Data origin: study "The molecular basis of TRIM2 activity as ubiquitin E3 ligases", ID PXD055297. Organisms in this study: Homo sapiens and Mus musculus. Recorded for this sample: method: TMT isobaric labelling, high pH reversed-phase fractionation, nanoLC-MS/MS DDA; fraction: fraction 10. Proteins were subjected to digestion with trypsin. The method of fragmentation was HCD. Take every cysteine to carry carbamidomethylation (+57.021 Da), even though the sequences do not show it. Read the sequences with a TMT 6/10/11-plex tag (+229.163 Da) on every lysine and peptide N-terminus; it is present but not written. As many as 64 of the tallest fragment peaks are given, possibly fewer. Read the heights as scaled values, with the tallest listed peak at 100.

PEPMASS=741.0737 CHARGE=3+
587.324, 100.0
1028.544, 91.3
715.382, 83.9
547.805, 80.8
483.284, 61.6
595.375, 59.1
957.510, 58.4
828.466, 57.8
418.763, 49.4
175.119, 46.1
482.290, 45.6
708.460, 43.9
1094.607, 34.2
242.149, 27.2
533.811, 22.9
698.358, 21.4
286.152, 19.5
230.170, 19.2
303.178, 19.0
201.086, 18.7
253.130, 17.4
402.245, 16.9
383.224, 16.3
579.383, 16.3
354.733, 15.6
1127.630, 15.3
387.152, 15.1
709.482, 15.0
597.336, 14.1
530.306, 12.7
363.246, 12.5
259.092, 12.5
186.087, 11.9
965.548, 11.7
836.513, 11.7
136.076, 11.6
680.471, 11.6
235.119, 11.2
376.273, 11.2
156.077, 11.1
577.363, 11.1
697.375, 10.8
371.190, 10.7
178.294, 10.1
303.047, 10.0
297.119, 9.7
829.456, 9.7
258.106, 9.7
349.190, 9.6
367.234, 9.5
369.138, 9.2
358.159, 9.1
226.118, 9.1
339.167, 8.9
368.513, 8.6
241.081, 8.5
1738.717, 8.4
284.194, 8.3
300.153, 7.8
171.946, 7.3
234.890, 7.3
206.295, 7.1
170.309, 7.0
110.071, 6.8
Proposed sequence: H[Oxidation]VLLQEEVAELQGQVQR - moderate, 75%
Fragment assignments: 175.119 = y1; 303.178 = y2; 402.245 = y3; 530.306 = y4; 587.324 = y5; 715.382 = y6; 828.466 = y7; 957.510 = y8; 1028.544 = y9; 383.224 = b1; 482.290 = b2; 595.375 = b3; 708.460 = b4; 354.733 = b4^2; 836.513 = b5; 418.763 = b5^2; 483.284 = b6^2; 1094.607 = b7; 547.805 = b7^2; 597.336 = b8^2; 697.375 = b10^2; 286.152 = y2-NH3; 698.358 = y6-NH3; 577.363 = b3-H2O; 186.087 = QG internal; 201.086 = AE internal; 241.081 = EE-H2O internal; 242.149 = LQ internal; 258.106 = QE internal; 259.092 = EE internal; 300.153 = EVA internal; 358.159 = EEV internal; 369.138 = QEE-H2O internal; 371.190 = LQE internal; 387.152 = QEE internal; 110.071 = imm(H); 230.170 = cleaved tag